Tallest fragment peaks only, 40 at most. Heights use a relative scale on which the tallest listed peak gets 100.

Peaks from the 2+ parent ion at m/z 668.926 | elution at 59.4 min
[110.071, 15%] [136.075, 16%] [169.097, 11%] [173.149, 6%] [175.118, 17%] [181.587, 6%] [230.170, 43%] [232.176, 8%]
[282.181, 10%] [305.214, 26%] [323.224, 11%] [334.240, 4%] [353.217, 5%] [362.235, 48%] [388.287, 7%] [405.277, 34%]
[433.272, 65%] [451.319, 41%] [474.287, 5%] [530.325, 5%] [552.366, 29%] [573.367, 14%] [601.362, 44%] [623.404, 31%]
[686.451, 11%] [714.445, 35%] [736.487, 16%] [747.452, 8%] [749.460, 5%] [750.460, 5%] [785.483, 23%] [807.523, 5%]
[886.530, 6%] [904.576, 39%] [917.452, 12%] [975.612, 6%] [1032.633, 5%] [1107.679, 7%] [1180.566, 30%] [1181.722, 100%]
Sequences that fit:
1) [+304.2071]-GAPALATK[+304.2071]	0.99
Mods: a TMTpro tag on the N-terminus and a TMTpro tag on K8; Monoisotopic mass: 1335.8371 Da; Matched intensity: 62%; Cleavages seen: 7 of 7; Taxon: Mus musculus; Neutral mass: 1335.837 Da; Order taken from the database: none
Annotation:
- 169.10: int. AP
- 282.18: int. PAL
- 305.21: intact tag
- 334.24: a1
- 353.22: int. APAL
- 362.24: b1
- 405.28: a2
- 433.27: b2
- 451.32: y1
- 530.33: b3
- 552.37: y2
- 573.37: a4
- 601.36: b4
- 623.40: y3
- 686.45: a5
- 714.45: b5
- 736.49: y4
- 785.48: b6
- 807.52: y5
- 886.53: b7
- 904.58: y6
- 975.61: y7

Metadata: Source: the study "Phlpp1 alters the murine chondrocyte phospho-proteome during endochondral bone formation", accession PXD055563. The sample originates from Mus musculus. Sample conditions: material: chondrocytes; extract: total protein (unenriched); fraction: 12. The digest was prepared with trypsin. MS/MS acquired on Orbitrap Fusion Lumos.